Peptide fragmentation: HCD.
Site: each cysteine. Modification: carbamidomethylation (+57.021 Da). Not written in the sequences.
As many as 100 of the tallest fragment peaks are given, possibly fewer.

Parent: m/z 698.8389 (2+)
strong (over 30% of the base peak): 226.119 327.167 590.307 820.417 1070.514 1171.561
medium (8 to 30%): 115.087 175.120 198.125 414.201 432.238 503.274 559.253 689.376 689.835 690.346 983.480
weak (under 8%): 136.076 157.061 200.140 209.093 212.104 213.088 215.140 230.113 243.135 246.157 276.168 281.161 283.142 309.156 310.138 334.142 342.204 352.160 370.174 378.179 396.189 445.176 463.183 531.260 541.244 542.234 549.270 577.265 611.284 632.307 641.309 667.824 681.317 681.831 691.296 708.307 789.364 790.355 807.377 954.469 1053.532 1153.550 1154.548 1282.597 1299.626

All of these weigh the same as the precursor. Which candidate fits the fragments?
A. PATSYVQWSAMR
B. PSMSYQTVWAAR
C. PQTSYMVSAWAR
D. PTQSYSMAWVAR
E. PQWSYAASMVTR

C fits best.

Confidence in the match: 0.99
Annotated peaks: b2 at 226.119, y10 at 1171.561, y5 at 590.307, b3 at 327.167, y7 at 820.417, y9 at 1070.514, y6 at 689.376, y8 at 983.480, a2 at 198.125, parent-18^2 at 689.835, y3 at 432.238, y4 at 503.274, b5-18 at 559.253, y1 at 175.120, b4 at 414.201, y2 at 246.157, b3-18 at 309.156, b4-18 at 396.189, b5 at 577.265, b6 at 708.307, y11 at 1299.626, y11-17 at 1282.597, QT internal at 230.113, b3-17 at 310.138, imm. Y at 136.076, a5 at 549.270, b7-18 at 789.364, b2-17 at 209.093, y11-18^2 at 641.309, b7 at 807.377, QT-18 internal at 212.104, y10-18 at 1153.550